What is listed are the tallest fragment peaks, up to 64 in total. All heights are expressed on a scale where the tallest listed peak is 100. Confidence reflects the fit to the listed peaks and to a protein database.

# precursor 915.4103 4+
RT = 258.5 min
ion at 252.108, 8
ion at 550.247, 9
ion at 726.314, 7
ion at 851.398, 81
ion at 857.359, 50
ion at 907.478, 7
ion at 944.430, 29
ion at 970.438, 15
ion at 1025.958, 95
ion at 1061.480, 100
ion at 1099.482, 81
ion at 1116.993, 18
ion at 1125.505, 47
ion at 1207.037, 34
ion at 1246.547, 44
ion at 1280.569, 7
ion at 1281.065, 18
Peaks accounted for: 907.478 is y7; 851.398 is y13^2; 944.430 is y15^2 +AD; 1025.958 is y16^2 +Y; 1061.480 is y17^2 +A; 1125.505 is y18^2 +Q; 1207.037 is y19^2 +Y; 1280.569 is y20^2 +F; 252.108 is b2 +HN; 726.314 is b6; 857.359 is b7 +M; 970.438 is b8 +L; 1099.482 is b9 +E; 550.247 is b9^2; 1246.547 is b10 +F; 1116.993 is y18-NH3^2; 1281.065 is y20^2 isotope
What it could be:
1. HNPEFTMLEFYQAYADYRDNMDLTEELFR [0.90]
Modified residues: none | Molecular formula: C164H232N40O52S2 | Error: -1.6 ppm | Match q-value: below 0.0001 | Species: Pseudomonas putida | Order not fixed by the main ion series: H1-N2, P3-T6, A15-D16, Y17-D22, L23-R29

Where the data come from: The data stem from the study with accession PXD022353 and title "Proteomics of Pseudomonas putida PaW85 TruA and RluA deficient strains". The sample derives from Pseudomonas putida KT2440. Sample conditions: strain: PaW85 (KT2440 isogenic); material: whole cells; genotype: rluA deletion; medium: M9 glucose + casamino acids; time: mid-log phase. The proteins had been digested by trypsin. Spectra were acquired on LTQ Orbitrap XL.